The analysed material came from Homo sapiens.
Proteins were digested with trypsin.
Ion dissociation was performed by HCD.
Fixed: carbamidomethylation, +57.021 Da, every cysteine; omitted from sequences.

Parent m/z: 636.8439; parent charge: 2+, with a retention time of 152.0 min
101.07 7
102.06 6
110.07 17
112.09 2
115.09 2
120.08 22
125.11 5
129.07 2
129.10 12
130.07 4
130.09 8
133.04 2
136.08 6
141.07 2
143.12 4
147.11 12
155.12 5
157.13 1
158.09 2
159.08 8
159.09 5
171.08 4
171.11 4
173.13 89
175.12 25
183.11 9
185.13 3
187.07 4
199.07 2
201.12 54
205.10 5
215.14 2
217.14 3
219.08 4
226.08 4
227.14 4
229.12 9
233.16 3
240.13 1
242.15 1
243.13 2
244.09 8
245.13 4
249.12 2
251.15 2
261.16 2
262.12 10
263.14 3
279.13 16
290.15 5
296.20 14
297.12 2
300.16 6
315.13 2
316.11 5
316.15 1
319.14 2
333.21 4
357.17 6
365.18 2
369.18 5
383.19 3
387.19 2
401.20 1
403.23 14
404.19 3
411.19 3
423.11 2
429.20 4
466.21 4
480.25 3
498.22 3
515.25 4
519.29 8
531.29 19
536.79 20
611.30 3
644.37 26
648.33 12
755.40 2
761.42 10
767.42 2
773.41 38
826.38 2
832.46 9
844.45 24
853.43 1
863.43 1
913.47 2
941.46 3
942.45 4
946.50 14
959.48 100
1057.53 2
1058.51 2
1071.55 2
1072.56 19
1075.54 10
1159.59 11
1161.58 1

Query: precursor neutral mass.
Using (m/z − 1.00728) × 2, the mass is 1271.673 Da.

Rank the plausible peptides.
#1 LSLN[+0.9840]AELQLDR	secure

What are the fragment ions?
mz,ion
959.48,y8
173.13,a2
201.12,b2
773.41,y6
644.37,y5
175.12,y1
844.45,y7
536.79,y9^2+
531.29,y4
1072.56,y9
296.20,b3-H2O
403.23,y3
1159.59,y10
229.12,int. LN[+0.9840]
183.11,b2-H2O
159.08,int. N[+0.9840]A-CO
101.07,imm Q
300.16,int. LN[+0.9840]A
357.17,int. QLD
102.06,imm E
290.15,y2
316.11,int. N[+0.9840]AE
429.20,int. LN[+0.9840]AE
187.07,int. N[+0.9840]A
942.45,y8-NH3
941.46,y8-H2O
480.25,y8^2+
611.30,b6-H2O
215.14,int. EL-CO
112.09,imm R-NH3
387.19,int. SLN[+0.9840]A
755.40,y6-H2O
243.13,int. EL
158.09,y1-NH3
242.15,int. LQ
316.15,int. SLN[+0.9840]
853.43,b8-NH3

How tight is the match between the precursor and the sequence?
The error is +0.9 ppm, given a calculated m/z of 636.8433.

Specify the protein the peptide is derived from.
Integrin alpha-IIb (ITGA2B, P08514), residues 533 to 543.

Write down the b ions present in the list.
b2.

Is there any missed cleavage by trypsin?
No.